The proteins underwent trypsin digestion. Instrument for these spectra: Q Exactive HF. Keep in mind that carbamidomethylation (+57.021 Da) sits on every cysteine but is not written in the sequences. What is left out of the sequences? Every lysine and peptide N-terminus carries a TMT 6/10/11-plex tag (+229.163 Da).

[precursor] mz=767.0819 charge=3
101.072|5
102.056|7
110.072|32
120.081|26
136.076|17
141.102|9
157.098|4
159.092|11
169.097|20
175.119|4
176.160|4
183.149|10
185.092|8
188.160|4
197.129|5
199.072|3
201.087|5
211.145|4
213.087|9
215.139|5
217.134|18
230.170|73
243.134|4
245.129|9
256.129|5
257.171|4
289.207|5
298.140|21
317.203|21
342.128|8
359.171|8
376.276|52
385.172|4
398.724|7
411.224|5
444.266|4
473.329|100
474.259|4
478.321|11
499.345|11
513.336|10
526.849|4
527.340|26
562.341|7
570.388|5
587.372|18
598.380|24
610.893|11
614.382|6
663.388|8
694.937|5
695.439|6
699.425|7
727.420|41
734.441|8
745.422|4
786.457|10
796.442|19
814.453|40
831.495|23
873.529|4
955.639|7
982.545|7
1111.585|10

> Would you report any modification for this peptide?
No, nothing to report.

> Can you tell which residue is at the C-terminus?
It is lysine (K).

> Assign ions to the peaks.
Imm-E: 102.056
Imm-F: 120.081
int. PA-CO: 141.102
int. SP-CO: 157.098
int. PA: 169.097
int. PI-CO: 183.149
int. SP: 185.092
int. AE: 201.087
int. PI: 211.145
int. DP: 213.087
int. EL-CO: 215.139
int. PF-CO: 217.134
intact tag: 230.170
int. EL: 243.134
int. PF: 245.129
int. SPA: 256.129
a_1: 289.207
int. PAE: 298.140
b_1: 317.203
int. EDP: 342.128
int. PFN: 359.171
y_1: 376.276
int. AESP: 385.172
int. PIAE: 411.224
y_2: 473.329
a_3: 499.345
b_3: 527.340
y_3: 587.372
b_4: 598.380
a_5: 699.425
b_5: 727.420
y_4: 734.441
a_6: 786.457
b_6-H2O: 796.442
b_6: 814.453
y_5: 831.495
b_8: 982.545
b_9: 1111.585

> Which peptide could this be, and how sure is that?
SPIAESPAELEDPFNPK
Confidence: confident, 99%

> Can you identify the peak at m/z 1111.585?
The peak at m/z 1111.585 is assigned to b_9, which represents the first 9 residues (SPIAESPAE), charge 1+.

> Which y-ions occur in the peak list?
y1, y2, y3, y4 and y5.